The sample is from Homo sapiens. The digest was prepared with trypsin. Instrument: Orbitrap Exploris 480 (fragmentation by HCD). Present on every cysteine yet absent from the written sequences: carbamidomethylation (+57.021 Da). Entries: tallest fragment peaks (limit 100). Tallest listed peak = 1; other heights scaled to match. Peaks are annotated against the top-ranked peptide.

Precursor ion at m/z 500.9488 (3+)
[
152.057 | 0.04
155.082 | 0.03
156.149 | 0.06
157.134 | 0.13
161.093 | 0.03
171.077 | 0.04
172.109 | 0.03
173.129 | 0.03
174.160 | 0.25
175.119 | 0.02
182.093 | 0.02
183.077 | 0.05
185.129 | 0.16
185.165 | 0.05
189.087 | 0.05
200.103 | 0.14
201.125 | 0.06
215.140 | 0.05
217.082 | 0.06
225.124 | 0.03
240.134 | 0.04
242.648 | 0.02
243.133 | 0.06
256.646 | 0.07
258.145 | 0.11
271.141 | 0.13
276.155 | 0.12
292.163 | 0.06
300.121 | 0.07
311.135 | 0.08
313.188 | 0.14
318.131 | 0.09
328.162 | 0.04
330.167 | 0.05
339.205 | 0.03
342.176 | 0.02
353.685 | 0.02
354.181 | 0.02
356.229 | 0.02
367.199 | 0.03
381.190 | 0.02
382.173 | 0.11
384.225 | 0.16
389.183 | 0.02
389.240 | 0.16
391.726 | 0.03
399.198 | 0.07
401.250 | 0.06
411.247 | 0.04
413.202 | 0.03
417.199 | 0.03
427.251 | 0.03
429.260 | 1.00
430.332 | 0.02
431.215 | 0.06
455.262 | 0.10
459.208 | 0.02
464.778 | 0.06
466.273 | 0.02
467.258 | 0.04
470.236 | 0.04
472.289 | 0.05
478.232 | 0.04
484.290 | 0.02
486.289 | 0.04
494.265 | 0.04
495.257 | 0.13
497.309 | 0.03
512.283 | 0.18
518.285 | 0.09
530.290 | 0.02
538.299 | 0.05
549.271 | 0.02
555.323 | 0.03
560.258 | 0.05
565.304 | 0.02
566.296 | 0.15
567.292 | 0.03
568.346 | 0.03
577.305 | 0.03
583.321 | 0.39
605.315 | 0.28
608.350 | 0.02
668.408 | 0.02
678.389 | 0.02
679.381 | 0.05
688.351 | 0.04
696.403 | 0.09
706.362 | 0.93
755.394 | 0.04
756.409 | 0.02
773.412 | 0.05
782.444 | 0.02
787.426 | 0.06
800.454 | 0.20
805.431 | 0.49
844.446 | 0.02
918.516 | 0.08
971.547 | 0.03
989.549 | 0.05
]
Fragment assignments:
| m/z | ion |
|---|---|
| 157.134 | a2 |
| 161.093 | internal TS-CO |
| 171.077 | internal TS-H2O |
| 172.109 | internal AQ-CO |
| 173.129 | internal VT-CO |
| 185.129 | b2 |
| 189.087 | internal TS |
| 200.103 | internal AQ |
| 201.125 | internal VT |
| 215.140 | internal EL-CO |
| 217.082 | internal SE |
| 225.124 | internal EL-H2O |
| 243.133 | internal EL |
| 258.145 | y2-H2O |
| 271.141 | internal AQA |
| 276.155 | y2 |
| 300.121 | internal TSE-H2O |
| 313.188 | b3 |
| 318.131 | internal TSE |
| 328.162 | internal QAQ |
| 330.167 | internal SEL |
| 353.685 | y6^2+ |
| 356.229 | a4 |
| 367.199 | b4-NH3 |
| 384.225 | b4 |
| 389.240 | y3 |
| 399.198 | internal AQAQ |
| 417.199 | internal VTSE |
| 431.215 | internal TSEL |
| 459.208 | internal SELE |
| 484.290 | a5 |
| 495.257 | b5-NH3 |
| 512.283 | b5 |
| 518.285 | y4 |
| 555.323 | a6 |
| 565.304 | b6-H2O |
| 566.296 | b6-NH3 |
| 583.321 | b6 |
| 605.315 | y5 |
| 668.408 | a7 |
| 678.389 | b7-H2O |
| 679.381 | b7-NH3 |
| 688.351 | y6-H2O |
| 696.403 | b7 |
| 706.362 | y6 |
| 787.426 | y7-H2O |
| 805.431 | y7 |
| 918.516 | y8 |
| 971.547 | y9-H2O |
| 989.549 | y9 |
Putative IDs:
1. LAQAQALVTSELEK 0.99
PTMs: none
Calculated monoisotopic mass: 1499.8195 Da
Explained intensity: 62%
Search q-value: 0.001
Source protein: Protein FAM136A (FAM136A, Q96C01)
Protein positions: 61-74
Residues the ladder does not order: L1-A2, E13-K14